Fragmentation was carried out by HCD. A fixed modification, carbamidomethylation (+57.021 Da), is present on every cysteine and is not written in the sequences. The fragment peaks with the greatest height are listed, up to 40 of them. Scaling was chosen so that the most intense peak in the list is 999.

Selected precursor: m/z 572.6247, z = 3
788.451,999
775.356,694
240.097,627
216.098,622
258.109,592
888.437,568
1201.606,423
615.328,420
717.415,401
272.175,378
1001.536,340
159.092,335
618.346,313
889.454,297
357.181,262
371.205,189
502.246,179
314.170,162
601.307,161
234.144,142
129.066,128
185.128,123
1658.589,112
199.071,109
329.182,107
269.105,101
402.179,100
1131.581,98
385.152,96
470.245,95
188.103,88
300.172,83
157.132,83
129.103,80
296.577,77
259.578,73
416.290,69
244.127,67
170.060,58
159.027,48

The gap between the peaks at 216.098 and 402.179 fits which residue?
The distance between the peaks is 186.081, which fits the residue mass of tryptophan (W), 186.079.

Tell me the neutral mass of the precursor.
The expression (m/z − 1.00728) × 3 evaluates to 1714.852 Da.

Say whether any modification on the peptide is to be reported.
None.

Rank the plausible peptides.
1. TNWLAEILCLMHSK, 0.99

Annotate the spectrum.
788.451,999 ?
775.356,694 y6
240.097,627 ?
216.098,622 b2
258.109,592 ?
888.437,568 y7
1201.606,423 y10
615.328,420 y5
717.415,401 ?
272.175,378 internal WL-CO
1001.536,340 y8
159.092,335 imm(W)
618.346,313 ?
889.454,297 ?
357.181,262 ?
371.205,189 y3
502.246,179 y4
314.170,162 internal LAE
601.307,161 y10²⁺
234.144,142 y2
129.066,128 ?
185.128,123 internal LA
1658.589,112 ?
199.071,109 b2-NH3
329.182,107 ?
269.105,101 internal MH
402.179,100 b3
1131.581,98 ?
385.152,96 b3-NH3
470.245,95 ?
188.103,88 a2
300.172,83 internal WL
157.132,83 internal LA-CO
129.103,80 y1-H2O
296.577,77 ?
259.578,73 ?
416.290,69 ?
244.127,67 ?
170.060,58 ?
159.027,48 ?